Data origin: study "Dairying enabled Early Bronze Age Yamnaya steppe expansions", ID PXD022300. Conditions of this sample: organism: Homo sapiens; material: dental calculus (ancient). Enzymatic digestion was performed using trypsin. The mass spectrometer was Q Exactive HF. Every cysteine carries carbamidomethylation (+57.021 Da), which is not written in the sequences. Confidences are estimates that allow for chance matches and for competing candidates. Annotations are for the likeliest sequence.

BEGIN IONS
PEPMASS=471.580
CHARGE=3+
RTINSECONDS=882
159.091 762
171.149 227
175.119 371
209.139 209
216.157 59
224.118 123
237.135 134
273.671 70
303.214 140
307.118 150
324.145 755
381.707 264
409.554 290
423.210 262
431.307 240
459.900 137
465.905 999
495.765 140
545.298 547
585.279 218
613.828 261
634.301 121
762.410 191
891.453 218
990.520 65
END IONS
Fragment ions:
303.214 → y2
431.307 → y3
216.157 → y3^2
273.671 → y4^2
762.410 → y6
381.707 → y6^2
891.453 → y7
990.520 → y8
495.765 → y8^2
545.298 → y9^2
613.828 → y10^2
409.554 → y10^3
324.145 → b2
423.210 → b3
465.905 → parent-NH3^3
209.139 → internal-HV-CO
237.135 → internal-HV
159.091 → immonium W
ID: WHVVESEDKRK
Estimated confidence: almost certain
Also possible: none in contention
Calculated monoisotopic mass: 1411.7208 Da
Intensity explained: 81%
Backbone bonds with an ion: 8 of 10
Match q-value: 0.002
Residues whose order the peaks leave open: S6-E7, R10-K11